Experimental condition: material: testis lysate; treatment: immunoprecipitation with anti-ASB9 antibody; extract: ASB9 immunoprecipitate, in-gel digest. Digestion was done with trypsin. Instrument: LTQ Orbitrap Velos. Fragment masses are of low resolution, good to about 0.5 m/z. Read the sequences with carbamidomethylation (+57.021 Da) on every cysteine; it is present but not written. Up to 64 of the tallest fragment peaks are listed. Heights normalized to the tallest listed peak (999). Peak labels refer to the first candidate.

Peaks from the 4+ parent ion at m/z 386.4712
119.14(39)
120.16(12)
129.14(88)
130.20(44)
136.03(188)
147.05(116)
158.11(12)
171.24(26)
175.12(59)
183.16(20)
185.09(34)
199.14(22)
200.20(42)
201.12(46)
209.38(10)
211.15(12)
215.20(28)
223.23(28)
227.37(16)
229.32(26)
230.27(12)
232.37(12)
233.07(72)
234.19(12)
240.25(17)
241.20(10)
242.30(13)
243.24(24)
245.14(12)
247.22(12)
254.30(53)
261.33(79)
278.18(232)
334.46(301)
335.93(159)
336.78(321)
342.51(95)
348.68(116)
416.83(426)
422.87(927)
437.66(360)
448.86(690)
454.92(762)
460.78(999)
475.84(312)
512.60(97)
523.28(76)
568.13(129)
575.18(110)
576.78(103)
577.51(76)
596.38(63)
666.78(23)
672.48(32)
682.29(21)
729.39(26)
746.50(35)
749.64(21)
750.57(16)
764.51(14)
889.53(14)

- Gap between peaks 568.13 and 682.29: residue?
  The separation is 114.16, consistent with asparagine (N) at residue mass 114.04.

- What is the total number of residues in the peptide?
  The peptide has 13 residues.

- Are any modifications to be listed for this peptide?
  Modifications to report: none.

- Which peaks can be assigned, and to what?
  136.03 → Imm-Y
147.05 → y1
335.93 → b9-H2O+++ or b9-NH3+++
422.87 → y3
454.92 → b4 or b8++
512.60 → b9++
568.13 → b5
682.29 → b6

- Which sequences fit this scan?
  KAVRLNPEDPYLK (confidence 99%)

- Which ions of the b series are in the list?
  b5, b6 and b9.